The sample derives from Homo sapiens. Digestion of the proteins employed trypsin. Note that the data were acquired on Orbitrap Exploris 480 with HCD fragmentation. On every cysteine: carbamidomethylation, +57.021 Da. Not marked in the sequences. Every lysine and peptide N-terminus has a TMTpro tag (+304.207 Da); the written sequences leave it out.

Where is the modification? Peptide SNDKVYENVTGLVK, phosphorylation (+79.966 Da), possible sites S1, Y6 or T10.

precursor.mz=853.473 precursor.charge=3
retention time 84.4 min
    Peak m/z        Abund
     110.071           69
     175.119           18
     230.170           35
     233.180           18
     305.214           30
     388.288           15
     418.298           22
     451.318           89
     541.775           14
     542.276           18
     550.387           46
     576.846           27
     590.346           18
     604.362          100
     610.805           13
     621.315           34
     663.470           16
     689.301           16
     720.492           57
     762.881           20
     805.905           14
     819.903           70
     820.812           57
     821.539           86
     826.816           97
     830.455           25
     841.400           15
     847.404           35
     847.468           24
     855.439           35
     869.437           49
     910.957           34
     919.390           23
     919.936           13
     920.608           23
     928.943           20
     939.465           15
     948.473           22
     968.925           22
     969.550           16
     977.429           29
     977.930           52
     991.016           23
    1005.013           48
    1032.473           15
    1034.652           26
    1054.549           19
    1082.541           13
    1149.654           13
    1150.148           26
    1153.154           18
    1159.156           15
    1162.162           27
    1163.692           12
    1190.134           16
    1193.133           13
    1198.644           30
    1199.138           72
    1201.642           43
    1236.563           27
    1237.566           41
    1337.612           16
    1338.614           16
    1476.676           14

It sits on Y6: SNDKVY[Phospho]ENVTGLVK. For b8++ at 819.903, y5 at 821.539 and b9++ at 869.437, Y6 gives a match and placement on T10 gives none. Y6 accounts for b5++ at 576.846, b3 at 621.315 and y11++ at 969.550, which S1 cannot do.

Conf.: high
Fragment annotation:
* 451.318 = y1
* 550.387 = y2
* 663.470 = y3
* 720.492 = y4
* 821.539 = y5
* 920.608 = y6
* 1034.652 = y7
* 1163.692 = y8
* 969.550 = y11++
* 621.315 = b3
* 576.846 = b5++
* 762.881 = b7++
* 819.903 = b8++
* 869.437 = b9++
* 948.473 = b11++
* 1005.013 = b12++
* 1054.549 = b13++
* 910.957 = b10-H2O++
* 939.465 = b11-H2O++
* 820.812 = precursor-H3PO4+++
* 847.468 = precursor-H2O+++
* 305.214 = cleaved tag